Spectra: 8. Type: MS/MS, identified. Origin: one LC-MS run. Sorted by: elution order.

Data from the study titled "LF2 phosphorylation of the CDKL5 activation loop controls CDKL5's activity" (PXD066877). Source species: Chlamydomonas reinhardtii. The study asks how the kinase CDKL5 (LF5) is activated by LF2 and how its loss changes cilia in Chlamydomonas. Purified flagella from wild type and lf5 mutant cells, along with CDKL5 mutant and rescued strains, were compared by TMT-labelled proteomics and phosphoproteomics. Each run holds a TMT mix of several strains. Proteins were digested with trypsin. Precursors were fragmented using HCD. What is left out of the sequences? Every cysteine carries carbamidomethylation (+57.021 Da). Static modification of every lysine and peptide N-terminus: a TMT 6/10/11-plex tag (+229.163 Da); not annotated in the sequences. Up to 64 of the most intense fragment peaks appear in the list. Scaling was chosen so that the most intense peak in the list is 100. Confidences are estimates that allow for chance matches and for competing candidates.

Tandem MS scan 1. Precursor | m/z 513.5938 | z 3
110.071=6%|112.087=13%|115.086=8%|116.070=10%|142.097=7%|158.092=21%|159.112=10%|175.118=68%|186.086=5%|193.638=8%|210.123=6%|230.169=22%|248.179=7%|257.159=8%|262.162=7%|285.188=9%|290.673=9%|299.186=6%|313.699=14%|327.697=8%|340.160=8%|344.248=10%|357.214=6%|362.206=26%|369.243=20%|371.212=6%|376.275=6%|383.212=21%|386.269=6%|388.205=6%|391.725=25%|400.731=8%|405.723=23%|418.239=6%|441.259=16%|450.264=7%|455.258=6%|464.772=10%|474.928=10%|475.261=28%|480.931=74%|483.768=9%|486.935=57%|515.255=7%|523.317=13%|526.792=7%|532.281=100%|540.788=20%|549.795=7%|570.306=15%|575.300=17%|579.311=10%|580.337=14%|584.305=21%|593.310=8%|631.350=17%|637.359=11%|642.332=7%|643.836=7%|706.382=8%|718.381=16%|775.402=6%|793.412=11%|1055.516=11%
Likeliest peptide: RPGGGS[Phospho]SVGGGSVR
ID confidence: 0.98
Monoisotopic mass: 1537.7565 Da; Precursor mass error: +2.0 ppm; Observed mass: 1537.760 Da
Annotation:
| m/z | ion |
|---|---|
| 532.281 | y6 |
| 480.931 | prec-H3PO4^3+ |
| 175.118 | y1 |
| 475.261 | y5 |
| 362.206 | b6-H3PO4^2+ |
| 405.723 | b7-H3PO4^2+ |
| 230.169 | whole tag |
| 158.092 | y1-NH3 |
| 584.305 | b12-H3PO4^2+ |
| 540.788 | b11-H3PO4^2+ |
| 631.350 | y7 |
| 718.381 | y8 |
| 580.337 | b4-NH3 |
| 112.087 | R-NH3 immonium |
| 523.317 | b3-NH3 |
| 637.359 | b5-NH3 |
| 1055.516 | y13-H3PO4 |
| 290.673 | b4-NH3^2+ |
| 483.768 | b9-H3PO4^2+ |
| 193.638 | b1^2+ |
| 257.159 | y2-NH3 |
| 327.697 | b5^2+ |
| 262.162 | b3-NH3^2+ |
| 515.255 | y6-NH3 |
| 418.239 | y4 |
| 455.258 | b8-H3PO4^2+ |
| 299.186 | b4^2+ |
| 386.269 | b1 |

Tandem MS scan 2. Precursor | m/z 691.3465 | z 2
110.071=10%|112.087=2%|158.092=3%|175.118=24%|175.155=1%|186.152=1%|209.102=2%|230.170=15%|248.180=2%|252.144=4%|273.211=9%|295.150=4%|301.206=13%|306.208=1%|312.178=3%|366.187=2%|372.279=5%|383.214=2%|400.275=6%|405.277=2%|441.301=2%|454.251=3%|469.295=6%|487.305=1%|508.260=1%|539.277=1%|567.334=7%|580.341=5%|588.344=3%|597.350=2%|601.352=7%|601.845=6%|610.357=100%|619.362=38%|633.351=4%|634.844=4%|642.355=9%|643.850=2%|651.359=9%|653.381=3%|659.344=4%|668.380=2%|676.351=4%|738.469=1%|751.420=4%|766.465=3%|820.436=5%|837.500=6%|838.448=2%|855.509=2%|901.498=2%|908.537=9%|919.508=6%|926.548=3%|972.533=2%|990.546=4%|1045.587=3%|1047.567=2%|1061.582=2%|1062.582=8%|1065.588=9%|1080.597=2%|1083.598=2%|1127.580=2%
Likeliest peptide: AVS[Phospho]M[Oxidation]TLAAHR
ID confidence: 0.95
Runners-up: AVSM[Oxidation]T[Phospho]LAAHR (confidence 0.05)
Monoisotopic mass: 1380.6788 Da; Precursor mass error: -0.2 ppm; Observed mass: 1380.678 Da
Annotation under the best match:
| m/z | ion |
|---|---|
| 175.118 | y1 |
| 230.170 | whole tag |
| 301.206 | b1 |
| 110.071 | H immonium |
| 642.355 | prec-H3PO4^2+ |
| 273.211 | a1 |
| 651.359 | y6-NH3 |
| 567.334 | y5 |
| 469.295 | b3-H3PO4 |
| 400.275 | b2 |
| 372.279 | a2 |
| 751.420 | y7-CH4SO |
| 295.150 | y2-NH3 |
| 659.344 | prec-CH4SO^2+ |
| 454.251 | y4 |
| 312.178 | y2 |
| 158.092 | y1-NH3 |
| 668.380 | y6 |
| 112.087 | R-NH3 immonium |
| 383.214 | y3 |
| 901.498 | b7-H3PO4 |
| 366.187 | y3-NH3 |
| 972.533 | b8-H3PO4 |
| 539.277 | a3 |

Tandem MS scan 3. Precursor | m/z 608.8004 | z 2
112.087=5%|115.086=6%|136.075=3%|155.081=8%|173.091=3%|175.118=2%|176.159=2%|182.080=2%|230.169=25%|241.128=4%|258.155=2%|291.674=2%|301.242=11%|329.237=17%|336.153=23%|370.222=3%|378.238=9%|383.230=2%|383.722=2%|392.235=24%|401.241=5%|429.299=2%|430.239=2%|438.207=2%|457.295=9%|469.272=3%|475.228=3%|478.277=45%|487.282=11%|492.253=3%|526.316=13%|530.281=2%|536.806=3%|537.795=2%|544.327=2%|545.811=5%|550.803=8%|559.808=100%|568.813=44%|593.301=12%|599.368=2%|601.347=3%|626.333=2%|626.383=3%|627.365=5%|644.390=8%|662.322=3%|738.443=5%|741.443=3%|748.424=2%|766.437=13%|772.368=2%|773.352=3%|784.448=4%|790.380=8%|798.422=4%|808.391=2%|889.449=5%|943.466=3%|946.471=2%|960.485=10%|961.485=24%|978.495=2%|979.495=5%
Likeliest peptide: VQS[Phospho]TRPGY
ID confidence: 0.90
Runners-up: VQST[Phospho]RPGY (confidence 0.10)
Monoisotopic mass: 1215.5852 Da; Precursor mass error: +0.9 ppm; Observed mass: 1215.586 Da
Annotation under the best match:
| m/z | ion |
|---|---|
| 559.808 | prec-H3PO4^2+ |
| 230.169 | whole tag |
| 392.235 | b5-H3PO4^2+ |
| 336.153 | y3 |
| 329.237 | b1 |
| 526.316 | b3-H3PO4 |
| 593.301 | y5 |
| 301.242 | a1 |
| 960.485 | b6-H2O |
| 457.295 | b2 |
| 790.380 | y7-H3PO4 |
| 155.081 | internal PG |
| 627.365 | b4-H3PO4 |
| 112.087 | R-NH3 immonium |
| 662.322 | y6-H3PO4 |
| 469.272 | b7-H3PO4^2+ |
| 136.075 | Y immonium |
| 492.253 | y4 |
| 475.228 | y4-NH3 |
| 978.495 | b6 |
| 182.080 | y1 |
| 429.299 | a2 |
| 258.155 | internal TR |

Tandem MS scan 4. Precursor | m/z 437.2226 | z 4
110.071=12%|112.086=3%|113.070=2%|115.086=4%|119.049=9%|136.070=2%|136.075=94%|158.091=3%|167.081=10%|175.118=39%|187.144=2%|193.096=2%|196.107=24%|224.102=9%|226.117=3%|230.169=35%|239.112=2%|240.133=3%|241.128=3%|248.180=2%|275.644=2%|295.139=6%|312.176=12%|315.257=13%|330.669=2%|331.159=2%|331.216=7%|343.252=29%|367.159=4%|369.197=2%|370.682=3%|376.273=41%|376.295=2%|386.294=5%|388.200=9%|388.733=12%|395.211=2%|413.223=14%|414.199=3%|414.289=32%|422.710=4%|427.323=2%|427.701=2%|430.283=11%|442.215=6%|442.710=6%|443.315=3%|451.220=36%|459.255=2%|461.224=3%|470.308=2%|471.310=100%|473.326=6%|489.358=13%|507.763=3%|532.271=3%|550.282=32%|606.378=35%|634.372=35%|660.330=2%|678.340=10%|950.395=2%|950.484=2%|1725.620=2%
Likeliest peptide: LAGYLGS[Phospho]PQHTHR
ID confidence: 0.99
Monoisotopic mass: 1744.8613 Da; Precursor mass error: -0.0 ppm; Observed mass: 1744.861 Da
Annotation:
| m/z | ion |
|---|---|
| 471.310 | b3 |
| 136.075 | Y immonium |
| 175.118 | y1 |
| 451.220 | y8-H3PO4^2+ |
| 230.169 | whole tag |
| 634.372 | b4 |
| 606.378 | a4 |
| 550.282 | y4 |
| 414.289 | b2 |
| 343.252 | b1 |
| 413.223 | y3 |
| 315.257 | a1 |
| 110.071 | H immonium |
| 312.176 | y2 |
| 678.340 | y5 |
| 388.200 | y6^2+ |
| 386.294 | a2 |
| 422.710 | y7-H3PO4^2+ |
| 532.271 | y4-H2O |
| 158.091 | y1-NH3 |
| 112.086 | R-NH3 immonium |
| 443.315 | a3 |
| 226.117 | internal PQ |
| 507.763 | y9-H3PO4^2+ |
| 331.159 | y5-NH3^2+ |
| 330.669 | y5-H2O^2+ |
| 275.644 | y4^2+ |
| 239.112 | internal HT |
| 395.211 | y3-H2O |
| 660.330 | y5-H2O |

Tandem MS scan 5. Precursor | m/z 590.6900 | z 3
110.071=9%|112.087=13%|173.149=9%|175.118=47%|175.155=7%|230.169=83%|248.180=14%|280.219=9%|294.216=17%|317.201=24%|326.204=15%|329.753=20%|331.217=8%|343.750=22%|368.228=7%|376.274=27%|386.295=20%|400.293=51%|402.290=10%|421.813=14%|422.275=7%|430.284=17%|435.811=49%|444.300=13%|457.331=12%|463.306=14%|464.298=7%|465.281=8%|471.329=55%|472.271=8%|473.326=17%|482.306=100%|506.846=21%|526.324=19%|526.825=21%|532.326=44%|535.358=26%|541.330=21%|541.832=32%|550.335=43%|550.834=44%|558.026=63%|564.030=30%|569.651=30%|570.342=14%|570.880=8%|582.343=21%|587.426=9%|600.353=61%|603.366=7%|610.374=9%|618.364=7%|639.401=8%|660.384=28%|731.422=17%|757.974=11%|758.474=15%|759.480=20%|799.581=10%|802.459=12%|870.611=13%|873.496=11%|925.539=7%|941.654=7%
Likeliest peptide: KVLAAAGAS[Phospho]SK
ID confidence: 0.90
Runners-up: KVLAAAGASS[Phospho]K (confidence 0.05)
Monoisotopic mass: 1769.0421 Da; Precursor mass error: +3.4 ppm; Observed mass: 1769.048 Da
Annotation under the best match:
| m/z | ion |
|---|---|
| 230.169 | whole tag |
| 558.026 | prec-H3PO4^3+ |
| 471.329 | b5^2+ |
| 400.293 | b3^2+ |
| 435.811 | b4^2+ |
| 532.326 | y3-H3PO4 |
| 660.384 | y5-H3PO4 |
| 376.274 | y1 |
| 535.358 | b7^2+ |
| 343.750 | b2^2+ |
| 506.846 | b6^2+ |
| 294.216 | b1^2+ |
| 731.422 | y6-H3PO4 |
| 463.306 | y2 |
| 870.611 | b4 |
| 802.459 | y7-H3PO4 |
| 873.496 | y8-H3PO4 |
| 799.581 | b3 |
| 587.426 | b1 |
| 570.880 | b8^2+ |
| 941.654 | b5 |
| 603.366 | y4-H3PO4 |

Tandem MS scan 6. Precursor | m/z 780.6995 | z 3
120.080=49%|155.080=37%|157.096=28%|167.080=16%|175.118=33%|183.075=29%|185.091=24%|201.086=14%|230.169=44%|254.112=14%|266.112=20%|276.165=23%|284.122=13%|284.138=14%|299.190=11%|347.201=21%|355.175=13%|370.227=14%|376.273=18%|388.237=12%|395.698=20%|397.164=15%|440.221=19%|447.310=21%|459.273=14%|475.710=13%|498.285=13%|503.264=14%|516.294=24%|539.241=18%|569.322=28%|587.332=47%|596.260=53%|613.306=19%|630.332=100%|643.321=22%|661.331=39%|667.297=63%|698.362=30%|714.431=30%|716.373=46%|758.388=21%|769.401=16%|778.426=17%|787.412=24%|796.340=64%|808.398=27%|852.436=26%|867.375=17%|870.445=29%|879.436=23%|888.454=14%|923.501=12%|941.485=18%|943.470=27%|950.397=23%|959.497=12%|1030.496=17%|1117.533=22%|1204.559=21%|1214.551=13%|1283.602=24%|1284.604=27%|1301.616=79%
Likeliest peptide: S[Phospho]AAGAEATAPSSSGQQPWATR
ID confidence: 0.90
Monoisotopic mass: 2339.0746 Da; Precursor mass error: +0.9 ppm; Observed mass: 2339.077 Da
Annotation:
| m/z | ion |
|---|---|
| 630.332 | y5 |
| 1301.616 | y12 |
| 796.340 | b6 |
| 667.297 | b5 |
| 596.260 | b4 |
| 230.169 | whole tag |
| 175.118 | y1 |
| 698.362 | b6-H3PO4 |
| 870.445 | b8-H3PO4 |
| 183.075 | internal AE-H2O |
| 157.096 | internal PS-CO |
| 569.322 | b5-H3PO4 |
| 943.470 | y8 |
| 1284.604 | y12-H2O isotope |
| 1283.602 | y12-H2O |
| 185.091 | internal PS |
| 276.165 | y2 |
| 1117.533 | y10 |
| 347.201 | y3 |
| 1204.559 | y11 |
| 758.388 | y6 |
| 613.306 | y5-NH3 |
| 539.241 | b3 |
| 941.485 | b9-H3PO4 |
| 1030.496 | y9 |
| 867.375 | b7 |
| 769.401 | b7-H3PO4 |
| 167.080 | internal PS-H2O |
| 397.164 | b1 |
| 201.086 | internal AE |
| 370.227 | b2-H3PO4 |
| 284.138 | internal PW |
| 355.175 | internal PWA |
| 498.285 | b4-H3PO4 |

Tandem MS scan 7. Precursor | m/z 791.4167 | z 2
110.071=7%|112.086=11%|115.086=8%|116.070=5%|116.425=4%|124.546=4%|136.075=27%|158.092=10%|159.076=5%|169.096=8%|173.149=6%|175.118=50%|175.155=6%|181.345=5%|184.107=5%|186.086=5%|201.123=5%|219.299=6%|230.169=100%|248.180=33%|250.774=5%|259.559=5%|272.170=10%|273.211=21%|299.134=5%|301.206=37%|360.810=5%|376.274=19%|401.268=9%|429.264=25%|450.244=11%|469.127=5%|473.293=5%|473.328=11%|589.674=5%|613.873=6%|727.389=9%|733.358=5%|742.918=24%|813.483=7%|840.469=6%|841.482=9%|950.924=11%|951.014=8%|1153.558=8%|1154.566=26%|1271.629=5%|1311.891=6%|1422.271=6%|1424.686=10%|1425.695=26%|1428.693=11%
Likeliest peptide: AQPSNIYEFGAR
ID confidence: 0.99
Monoisotopic mass: 1580.8150 Da; Precursor mass error: +2.4 ppm; Observed mass: 1580.819 Da
Annotation:
| m/z | ion |
|---|---|
| 230.169 | whole tag |
| 175.118 | y1 |
| 301.206 | b1 |
| 136.075 | Y immonium |
| 429.264 | b2 |
| 273.211 | a1 |
| 112.086 | R-NH3 immonium |
| 450.244 | y4 |
| 158.092 | y1-NH3 |
| 401.268 | a2 |
| 727.389 | b5 |
| 1153.558 | y10 |
| 840.469 | b6 |
| 299.134 | internal PSN |

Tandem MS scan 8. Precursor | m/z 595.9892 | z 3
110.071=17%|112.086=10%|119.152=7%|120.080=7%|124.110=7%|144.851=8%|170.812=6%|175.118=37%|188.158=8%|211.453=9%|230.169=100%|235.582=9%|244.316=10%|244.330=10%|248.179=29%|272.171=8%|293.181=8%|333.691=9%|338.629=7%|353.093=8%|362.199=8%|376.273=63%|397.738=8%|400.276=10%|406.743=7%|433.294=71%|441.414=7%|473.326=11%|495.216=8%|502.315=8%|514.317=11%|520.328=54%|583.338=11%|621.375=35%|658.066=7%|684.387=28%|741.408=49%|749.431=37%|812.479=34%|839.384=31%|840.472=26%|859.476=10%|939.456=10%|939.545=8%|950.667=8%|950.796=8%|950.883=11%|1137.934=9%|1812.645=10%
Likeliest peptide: LGNS[Phospho]TGVVGATSGK
ID confidence: 0.85
Runners-up: LGNST[Phospho]GVVGATSGK (confidence 0.15)
Monoisotopic mass: 1784.9439 Da; Precursor mass error: +1.0 ppm; Observed mass: 1784.946 Da
Annotation under the best match:
| m/z | ion |
|---|---|
| 230.169 | whole tag |
| 433.294 | y2 |
| 376.273 | y1 |
| 520.328 | y3 |
| 741.408 | b6-H3PO4 |
| 749.431 | y6 |
| 621.375 | y4 |
| 839.384 | b6 |
| 684.387 | b5-H3PO4 |
| 840.472 | b7-H3PO4 |
| 514.317 | b3 |
| 583.338 | b4-H3PO4 |
| 400.276 | b2 |
| 502.315 | y3-H2O |
| 939.545 | b8-H3PO4 |